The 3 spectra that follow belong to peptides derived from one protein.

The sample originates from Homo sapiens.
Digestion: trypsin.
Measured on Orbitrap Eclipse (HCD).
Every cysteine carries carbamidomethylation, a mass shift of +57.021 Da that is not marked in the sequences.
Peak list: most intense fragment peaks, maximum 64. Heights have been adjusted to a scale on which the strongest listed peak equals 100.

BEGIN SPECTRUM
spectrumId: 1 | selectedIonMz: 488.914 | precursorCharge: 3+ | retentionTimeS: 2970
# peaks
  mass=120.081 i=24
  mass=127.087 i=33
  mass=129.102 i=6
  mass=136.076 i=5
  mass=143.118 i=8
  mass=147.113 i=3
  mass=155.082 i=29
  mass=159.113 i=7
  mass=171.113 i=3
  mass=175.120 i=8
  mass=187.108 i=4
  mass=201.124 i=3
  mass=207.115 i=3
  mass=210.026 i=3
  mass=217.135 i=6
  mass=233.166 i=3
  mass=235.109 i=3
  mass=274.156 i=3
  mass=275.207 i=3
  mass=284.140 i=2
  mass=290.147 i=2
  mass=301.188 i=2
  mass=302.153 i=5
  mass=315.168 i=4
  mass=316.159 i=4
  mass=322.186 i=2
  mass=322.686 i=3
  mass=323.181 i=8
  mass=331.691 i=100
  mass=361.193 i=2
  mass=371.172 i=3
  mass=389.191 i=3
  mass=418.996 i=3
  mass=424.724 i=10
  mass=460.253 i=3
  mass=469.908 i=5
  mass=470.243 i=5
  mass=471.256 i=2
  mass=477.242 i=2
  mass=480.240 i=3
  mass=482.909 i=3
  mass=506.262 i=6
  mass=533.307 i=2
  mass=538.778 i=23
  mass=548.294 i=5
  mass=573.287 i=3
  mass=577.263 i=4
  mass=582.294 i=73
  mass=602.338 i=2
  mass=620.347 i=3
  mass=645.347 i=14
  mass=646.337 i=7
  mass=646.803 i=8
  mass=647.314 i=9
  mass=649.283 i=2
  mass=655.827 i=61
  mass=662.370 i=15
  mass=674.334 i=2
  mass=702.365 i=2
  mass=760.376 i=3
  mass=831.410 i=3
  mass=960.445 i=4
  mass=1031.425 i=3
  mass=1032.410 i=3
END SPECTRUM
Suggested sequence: GPFSVEADPSRFR
Match confidence: near certain
Peak assignments: 175.120 (y1) | 322.186 (y2) | 662.370 (y5) | 331.691 (y5++) | 424.724 (y7++) | 538.778 (y9++) | 582.294 (y10++) | 655.827 (y11++) | 469.908 (y12+++) | 155.082 (b2) | 302.153 (b3) | 548.294 (y4-NH3) | 645.347 (y5-NH3) | 322.686 (y5-H2O++) | 323.181 (y5-NH3++) | 760.376 (y6-NH3) | 831.410 (y7-NH3) | 960.445 (y8-NH3) | 480.240 (y8-H2O++) | 573.287 (y10-H2O++) | 647.314 (y11-NH3++) | 284.140 (b3-H2O) | 371.172 (b4-H2O) | 470.243 (b5-H2O) | 127.087 (a2) | 274.156 (a3) | 482.909 (prec-H2O+++) | 159.113 (int. SV-CO) | 187.108 (int. SV) | 207.115 (int. FS-CO) | 235.109 (int. FS) | 120.081 (imm F)

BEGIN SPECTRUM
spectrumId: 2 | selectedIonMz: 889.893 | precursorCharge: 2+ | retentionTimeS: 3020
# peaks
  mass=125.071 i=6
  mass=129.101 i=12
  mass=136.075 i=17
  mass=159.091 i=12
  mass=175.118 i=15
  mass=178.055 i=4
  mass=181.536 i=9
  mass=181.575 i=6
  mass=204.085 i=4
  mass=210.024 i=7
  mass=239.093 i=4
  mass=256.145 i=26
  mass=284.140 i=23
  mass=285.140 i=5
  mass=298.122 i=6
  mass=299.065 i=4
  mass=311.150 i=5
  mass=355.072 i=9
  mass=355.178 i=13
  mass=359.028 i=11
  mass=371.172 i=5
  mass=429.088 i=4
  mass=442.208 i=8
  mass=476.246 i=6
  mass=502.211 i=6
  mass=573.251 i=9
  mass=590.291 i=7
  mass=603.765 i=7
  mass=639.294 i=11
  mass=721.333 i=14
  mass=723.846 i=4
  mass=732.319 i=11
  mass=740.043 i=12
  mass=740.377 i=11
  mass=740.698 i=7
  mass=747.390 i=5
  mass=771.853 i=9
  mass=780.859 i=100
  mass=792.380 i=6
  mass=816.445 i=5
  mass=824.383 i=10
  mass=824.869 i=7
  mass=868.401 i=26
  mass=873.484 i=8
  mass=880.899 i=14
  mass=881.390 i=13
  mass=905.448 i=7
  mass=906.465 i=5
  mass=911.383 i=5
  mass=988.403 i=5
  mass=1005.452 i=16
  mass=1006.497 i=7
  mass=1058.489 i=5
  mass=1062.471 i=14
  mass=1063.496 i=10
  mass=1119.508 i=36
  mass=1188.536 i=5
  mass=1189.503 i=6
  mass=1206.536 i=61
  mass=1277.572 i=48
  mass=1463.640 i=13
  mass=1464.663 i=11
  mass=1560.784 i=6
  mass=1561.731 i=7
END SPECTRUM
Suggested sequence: MSPWASGGHFMNTAER
Match confidence: near certain
Peak assignments: 175.118 (y1) | 476.246 (y4) | 590.291 (y5) | 721.333 (y6) | 868.401 (y7) | 1005.452 (y8) | 1062.471 (y9) | 1119.508 (y10) | 1206.536 (y11) | 603.765 (y11++) | 1277.572 (y12) | 639.294 (y12++) | 1463.640 (y13) | 732.319 (y13++) | 780.859 (y14++) | 824.383 (y15++) | 502.211 (b4) | 573.251 (b5) | 911.383 (b9) | 1189.503 (b11) | 1188.536 (y11-H2O) | 771.853 (y14-H2O++) | 298.122 (b3-H2O) | 880.899 (prec-H2O++) | 881.390 (prec-NH3++) | 256.145 (int. PW-CO) | 284.140 (int. PW) | 355.178 (int. PWA) | 371.172 (int. SPW) | 442.208 (int. SPWA) | 159.091 (imm W)

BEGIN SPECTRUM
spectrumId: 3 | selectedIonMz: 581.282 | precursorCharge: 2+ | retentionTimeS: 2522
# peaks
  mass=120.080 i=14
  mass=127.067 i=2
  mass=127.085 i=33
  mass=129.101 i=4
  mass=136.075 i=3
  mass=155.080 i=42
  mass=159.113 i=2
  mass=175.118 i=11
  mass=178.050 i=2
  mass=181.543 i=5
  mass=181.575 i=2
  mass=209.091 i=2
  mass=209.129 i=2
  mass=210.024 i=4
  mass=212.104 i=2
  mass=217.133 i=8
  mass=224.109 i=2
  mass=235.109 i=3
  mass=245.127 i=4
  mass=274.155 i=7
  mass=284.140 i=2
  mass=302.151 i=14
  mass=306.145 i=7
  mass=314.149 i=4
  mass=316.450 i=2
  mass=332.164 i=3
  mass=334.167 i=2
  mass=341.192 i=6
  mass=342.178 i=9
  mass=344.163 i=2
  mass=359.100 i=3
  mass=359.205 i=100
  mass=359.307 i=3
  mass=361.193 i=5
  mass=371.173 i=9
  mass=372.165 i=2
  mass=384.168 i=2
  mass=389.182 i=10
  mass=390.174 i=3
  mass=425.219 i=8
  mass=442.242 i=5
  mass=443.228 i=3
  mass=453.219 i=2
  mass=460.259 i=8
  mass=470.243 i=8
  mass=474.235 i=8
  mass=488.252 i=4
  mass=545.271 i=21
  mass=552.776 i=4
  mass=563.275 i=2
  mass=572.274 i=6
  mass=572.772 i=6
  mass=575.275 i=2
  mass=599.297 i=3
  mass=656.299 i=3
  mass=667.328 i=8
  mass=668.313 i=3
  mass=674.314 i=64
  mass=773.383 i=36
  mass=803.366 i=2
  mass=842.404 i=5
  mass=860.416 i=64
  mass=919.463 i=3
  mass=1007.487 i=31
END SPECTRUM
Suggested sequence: GPFSVEADPSR
Match confidence: near certain
Peak assignments: 175.118 (y1) | 359.205 (y3) | 474.235 (y4) | 545.271 (y5) | 674.314 (y6) | 773.383 (y7) | 860.416 (y8) | 1007.487 (y9) | 552.776 (y10++) | 155.080 (b2) | 302.151 (b3) | 389.182 (b4) | 488.252 (b5) | 803.366 (b8) | 245.127 (y2-NH3) | 341.192 (y3-H2O) | 342.178 (y3-NH3) | 656.299 (y6-H2O) | 842.404 (y8-H2O) | 284.140 (b3-H2O) | 371.173 (b4-H2O) | 470.243 (b5-H2O) | 127.085 (a2) | 274.155 (a3) | 460.259 (a5) | 572.274 (prec-H2O++) | 572.772 (prec-NH3++) | 235.109 (int. FS) | 314.149 (int. PFS-H2O) | 332.164 (int. PFS) | 120.080 (imm F)

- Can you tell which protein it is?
  Beta-1,3-N-acetylglucosaminyltransferase lunatic fringe (LFNG, Q8NES3).

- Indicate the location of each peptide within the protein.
  MSPWASGGHFMNTAER (269-284), GPFSVEADPSR (348-358), GPFSVEADPSRFR (348-360).

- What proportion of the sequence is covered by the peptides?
  The sequence coverage is 29 of 379 residues, equal to 8%.